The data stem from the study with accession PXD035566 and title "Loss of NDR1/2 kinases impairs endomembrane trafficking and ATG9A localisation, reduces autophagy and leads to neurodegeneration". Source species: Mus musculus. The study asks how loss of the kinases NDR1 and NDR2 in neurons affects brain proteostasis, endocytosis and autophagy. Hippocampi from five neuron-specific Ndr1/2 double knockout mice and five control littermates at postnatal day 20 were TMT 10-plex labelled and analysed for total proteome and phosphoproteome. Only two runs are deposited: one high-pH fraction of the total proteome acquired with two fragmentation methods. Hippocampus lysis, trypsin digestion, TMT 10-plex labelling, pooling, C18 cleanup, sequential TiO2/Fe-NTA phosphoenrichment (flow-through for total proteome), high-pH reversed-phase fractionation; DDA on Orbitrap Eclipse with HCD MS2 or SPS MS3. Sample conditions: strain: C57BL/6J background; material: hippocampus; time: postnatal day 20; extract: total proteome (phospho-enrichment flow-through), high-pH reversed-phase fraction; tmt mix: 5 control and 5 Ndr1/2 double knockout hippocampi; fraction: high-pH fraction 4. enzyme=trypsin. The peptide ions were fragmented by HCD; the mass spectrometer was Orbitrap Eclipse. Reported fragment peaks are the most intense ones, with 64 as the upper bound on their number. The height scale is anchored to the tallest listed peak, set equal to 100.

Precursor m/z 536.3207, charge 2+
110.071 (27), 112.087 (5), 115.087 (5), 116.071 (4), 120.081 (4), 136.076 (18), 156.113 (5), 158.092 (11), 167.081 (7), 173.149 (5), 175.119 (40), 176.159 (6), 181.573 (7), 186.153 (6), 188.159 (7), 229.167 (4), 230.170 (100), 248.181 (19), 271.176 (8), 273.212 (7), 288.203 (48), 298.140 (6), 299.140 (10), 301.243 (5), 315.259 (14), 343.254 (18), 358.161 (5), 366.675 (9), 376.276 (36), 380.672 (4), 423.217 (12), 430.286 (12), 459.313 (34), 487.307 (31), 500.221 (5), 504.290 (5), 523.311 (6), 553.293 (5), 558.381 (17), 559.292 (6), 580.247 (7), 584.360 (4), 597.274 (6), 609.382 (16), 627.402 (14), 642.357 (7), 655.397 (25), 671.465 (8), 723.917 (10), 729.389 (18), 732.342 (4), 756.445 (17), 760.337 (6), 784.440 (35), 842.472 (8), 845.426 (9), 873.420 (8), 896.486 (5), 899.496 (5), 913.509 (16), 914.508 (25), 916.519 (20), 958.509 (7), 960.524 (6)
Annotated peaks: 112.087: imm. R-NH3, 158.092: y1-NH3+, 175.119: y1+, 230.170: tag ion, 271.176: y2-NH3+, 288.203: y2+, 298.140: internal-PAE, 315.259: a1+, 343.254: b1+, 430.286: b2+, 459.313: a3+, 487.307: b3+, 584.360: b4+, 627.402: a5+, 642.357: y6+, 655.397: b5+, 729.389: y7+, 756.445: a6+, 784.440: b6+
Best match: [+229.1629]-LSGPAELR
How sure: very strong
Alternatives: none close
Theoretical neutral mass: 1070.6287 Da
Intensity explained: 51%
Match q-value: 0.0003
Source protein: Melanoma inhibitory activity protein 2 (Mia2, Q91ZV0)
Protein positions: 1227-1234
Taxon: Mus musculus
Observed mass: 1070.627 Da